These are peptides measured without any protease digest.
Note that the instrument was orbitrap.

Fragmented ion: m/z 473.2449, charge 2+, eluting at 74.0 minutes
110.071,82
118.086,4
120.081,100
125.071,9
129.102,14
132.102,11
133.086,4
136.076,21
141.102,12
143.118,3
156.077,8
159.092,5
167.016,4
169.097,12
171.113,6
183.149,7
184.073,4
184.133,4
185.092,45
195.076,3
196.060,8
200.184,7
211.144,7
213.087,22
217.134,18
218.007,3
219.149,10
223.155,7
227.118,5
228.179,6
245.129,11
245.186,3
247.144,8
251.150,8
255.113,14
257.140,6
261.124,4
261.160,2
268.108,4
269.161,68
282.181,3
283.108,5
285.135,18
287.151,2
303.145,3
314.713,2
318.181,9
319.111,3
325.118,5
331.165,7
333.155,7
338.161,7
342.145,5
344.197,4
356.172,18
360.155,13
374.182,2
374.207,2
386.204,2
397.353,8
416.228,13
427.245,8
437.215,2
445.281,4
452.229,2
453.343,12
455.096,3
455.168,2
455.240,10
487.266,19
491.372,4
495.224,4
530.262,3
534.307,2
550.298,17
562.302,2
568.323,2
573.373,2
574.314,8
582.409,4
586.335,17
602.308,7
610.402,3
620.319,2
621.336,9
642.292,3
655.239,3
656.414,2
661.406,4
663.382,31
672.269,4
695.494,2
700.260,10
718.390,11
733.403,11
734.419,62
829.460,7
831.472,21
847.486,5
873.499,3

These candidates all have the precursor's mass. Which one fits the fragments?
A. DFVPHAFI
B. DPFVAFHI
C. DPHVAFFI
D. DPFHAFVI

DPFVAFHI, listed as B.

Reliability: very strong, 99%
Peaks accounted for:
m/z 110.071: imm(H)
m/z 120.081: imm(F)
m/z 132.102: y1
m/z 185.092: a2
m/z 195.076: b2-H2O
m/z 213.087: b2
m/z 251.150: y2-H2O
m/z 269.161: y2
m/z 318.181: internal FVA
m/z 342.145: b3-H2O
m/z 344.197: internal PFV
m/z 356.172: internal AFH
m/z 360.155: b3
m/z 416.228: y3
m/z 455.240: internal VAFH
m/z 487.266: y4
m/z 530.262: b5
m/z 562.302: internal PFVAF
m/z 586.335: y5
m/z 733.403: y6